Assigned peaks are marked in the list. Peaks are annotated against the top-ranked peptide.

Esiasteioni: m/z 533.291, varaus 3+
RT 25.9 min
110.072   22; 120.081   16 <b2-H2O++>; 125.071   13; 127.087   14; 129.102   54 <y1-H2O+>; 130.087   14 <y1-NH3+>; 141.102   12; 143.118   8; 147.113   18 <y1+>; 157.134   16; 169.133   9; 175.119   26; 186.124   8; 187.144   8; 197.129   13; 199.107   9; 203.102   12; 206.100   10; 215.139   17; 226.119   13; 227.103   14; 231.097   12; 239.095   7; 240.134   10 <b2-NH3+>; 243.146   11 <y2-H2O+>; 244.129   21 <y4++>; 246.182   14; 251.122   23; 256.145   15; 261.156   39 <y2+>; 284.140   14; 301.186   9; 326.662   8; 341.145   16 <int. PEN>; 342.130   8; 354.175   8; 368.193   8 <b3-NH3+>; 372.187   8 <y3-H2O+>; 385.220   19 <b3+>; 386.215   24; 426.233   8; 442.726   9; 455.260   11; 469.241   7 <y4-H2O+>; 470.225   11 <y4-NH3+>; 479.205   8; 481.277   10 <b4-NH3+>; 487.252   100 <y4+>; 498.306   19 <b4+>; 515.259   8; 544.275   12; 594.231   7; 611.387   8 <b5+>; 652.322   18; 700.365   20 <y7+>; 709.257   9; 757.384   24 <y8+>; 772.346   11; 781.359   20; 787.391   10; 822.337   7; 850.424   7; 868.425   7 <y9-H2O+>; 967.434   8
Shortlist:
- [Carbamidomethyl]-AKQLITEGGGVPENK (leaning, 70%)
- AK[Carbamidomethyl]QLITEGGGVPENK (doubtful, 5%)

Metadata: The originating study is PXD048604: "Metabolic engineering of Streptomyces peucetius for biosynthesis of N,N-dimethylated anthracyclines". The sample was prepared from Streptomyces peucetius subsp. caesius. Cleavage enzyme: trypsin. These are HCD spectra acquired on Q Exactive HF.